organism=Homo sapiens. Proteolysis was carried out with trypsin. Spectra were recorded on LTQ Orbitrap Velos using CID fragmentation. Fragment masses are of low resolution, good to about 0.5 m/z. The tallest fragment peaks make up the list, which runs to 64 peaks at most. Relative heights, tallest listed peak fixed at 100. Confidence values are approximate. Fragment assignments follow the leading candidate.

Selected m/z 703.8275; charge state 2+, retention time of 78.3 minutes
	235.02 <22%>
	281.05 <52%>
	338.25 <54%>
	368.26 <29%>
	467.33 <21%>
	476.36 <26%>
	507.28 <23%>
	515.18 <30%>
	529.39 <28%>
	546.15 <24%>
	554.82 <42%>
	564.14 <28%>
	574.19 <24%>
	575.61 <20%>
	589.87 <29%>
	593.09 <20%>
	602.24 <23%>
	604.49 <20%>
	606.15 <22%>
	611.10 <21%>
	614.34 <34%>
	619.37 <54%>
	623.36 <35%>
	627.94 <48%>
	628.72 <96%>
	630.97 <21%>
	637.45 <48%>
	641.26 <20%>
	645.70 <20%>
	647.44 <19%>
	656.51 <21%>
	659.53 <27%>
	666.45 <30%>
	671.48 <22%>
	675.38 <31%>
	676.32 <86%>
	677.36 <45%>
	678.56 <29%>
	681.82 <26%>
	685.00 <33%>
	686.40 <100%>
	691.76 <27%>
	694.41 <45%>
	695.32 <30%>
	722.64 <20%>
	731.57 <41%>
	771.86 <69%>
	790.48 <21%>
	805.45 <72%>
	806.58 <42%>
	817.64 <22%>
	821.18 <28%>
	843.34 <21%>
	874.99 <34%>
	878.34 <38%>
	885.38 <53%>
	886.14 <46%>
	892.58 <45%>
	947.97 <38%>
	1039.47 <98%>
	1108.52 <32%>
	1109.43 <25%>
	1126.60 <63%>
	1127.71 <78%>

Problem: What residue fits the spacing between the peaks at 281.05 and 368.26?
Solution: The match is serine (S): gap 87.21, residue mass 87.03.

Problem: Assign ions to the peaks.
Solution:
| m/z | ion |
|---|---|
| 281.05 | y2 |
| 368.26 | y3 |
| 515.18 | y4 |
| 529.39 | b5 |
| 602.24 | y5 |
| 676.32 | b6 |
| 677.36 | b6 13C |
| 731.57 | y6 |
| 805.45 | b7 |
| 806.58 | b7 13C |
| 878.34 | y7 |
| 892.58 | b8 |
| 1039.47 | b9 |
| 1108.52 | y9 |
| 1109.43 | y9 13C |
| 1126.60 | b10 |

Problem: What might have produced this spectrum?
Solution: KVATEFESFSFD [high, 99%]